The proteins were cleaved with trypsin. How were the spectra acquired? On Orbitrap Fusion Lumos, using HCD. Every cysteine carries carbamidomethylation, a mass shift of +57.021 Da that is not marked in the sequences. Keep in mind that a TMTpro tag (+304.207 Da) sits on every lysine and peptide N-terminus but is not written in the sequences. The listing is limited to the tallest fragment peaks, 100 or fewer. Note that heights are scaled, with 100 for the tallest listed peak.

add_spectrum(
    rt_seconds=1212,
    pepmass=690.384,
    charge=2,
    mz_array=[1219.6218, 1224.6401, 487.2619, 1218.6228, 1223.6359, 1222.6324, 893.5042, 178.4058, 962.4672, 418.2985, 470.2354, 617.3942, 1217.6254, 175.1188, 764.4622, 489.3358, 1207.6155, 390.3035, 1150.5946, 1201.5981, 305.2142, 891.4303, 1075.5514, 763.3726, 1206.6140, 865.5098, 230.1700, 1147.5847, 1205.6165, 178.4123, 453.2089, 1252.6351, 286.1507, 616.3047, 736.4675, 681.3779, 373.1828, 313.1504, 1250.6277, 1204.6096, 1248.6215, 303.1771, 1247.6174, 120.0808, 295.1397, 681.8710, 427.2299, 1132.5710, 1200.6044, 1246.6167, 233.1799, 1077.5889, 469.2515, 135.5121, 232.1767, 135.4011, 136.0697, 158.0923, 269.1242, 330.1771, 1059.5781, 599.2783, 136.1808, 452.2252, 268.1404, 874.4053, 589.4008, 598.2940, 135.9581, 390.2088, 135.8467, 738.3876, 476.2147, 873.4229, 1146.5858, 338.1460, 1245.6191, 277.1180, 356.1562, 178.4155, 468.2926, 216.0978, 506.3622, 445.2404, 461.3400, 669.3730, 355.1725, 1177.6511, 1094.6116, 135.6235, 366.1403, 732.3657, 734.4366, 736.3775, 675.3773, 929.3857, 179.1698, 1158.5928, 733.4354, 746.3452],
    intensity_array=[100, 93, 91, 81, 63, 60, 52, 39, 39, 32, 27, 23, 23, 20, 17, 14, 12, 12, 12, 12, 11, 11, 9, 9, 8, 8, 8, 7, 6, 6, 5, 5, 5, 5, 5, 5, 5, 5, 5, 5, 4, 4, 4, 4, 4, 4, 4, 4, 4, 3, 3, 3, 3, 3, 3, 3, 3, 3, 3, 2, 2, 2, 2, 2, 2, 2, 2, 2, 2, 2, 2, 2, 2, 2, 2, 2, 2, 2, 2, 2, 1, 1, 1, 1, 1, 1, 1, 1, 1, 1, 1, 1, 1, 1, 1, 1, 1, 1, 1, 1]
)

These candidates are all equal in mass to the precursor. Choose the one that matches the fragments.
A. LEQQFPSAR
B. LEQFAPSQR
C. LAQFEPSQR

LAQFEPSQR, candidate C. Number of matched b and y ions: 3 for A, 8 for B and 14 for C.

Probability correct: 99%
Fragment matches: 175.1188: y1 +R; 303.1771: y2 +Q; 390.2088: y3 +S; 487.2619: y4 +P; 616.3047: y5 +E; 763.3726: y6 +F; 891.4303: y7 +Q; 962.4672: y8 +A; 418.2985: b1 +L; 489.3358: b2 +A; 617.3942: b3 +Q; 764.4622: b4 +F; 893.5042: b5 +E; 1077.5889: b7 +PS; 158.0923: y1-NH3; 286.1507: y2-NH3; 373.1828: y3-NH3; 469.2515: y4-H2O; 470.2354: y4-NH3; 598.2940: y5-H2O; 599.2783: y5-NH3; 746.3452: y6-NH3; 873.4229: y7-H2O; 874.4053: y7-NH3; 1059.5781: b7-H2O; 390.3035: a1; 461.3400: a2; 589.4008: a3; 736.4675: a4; 865.5098: a5; 681.3779: parent-H2O^2; 681.8710: parent-NH3^2; 295.1397: PSQ-H2O internal; 313.1504: PSQ internal; 476.2147: AQFE internal; 120.0808: immonium F; 305.2142: whole tag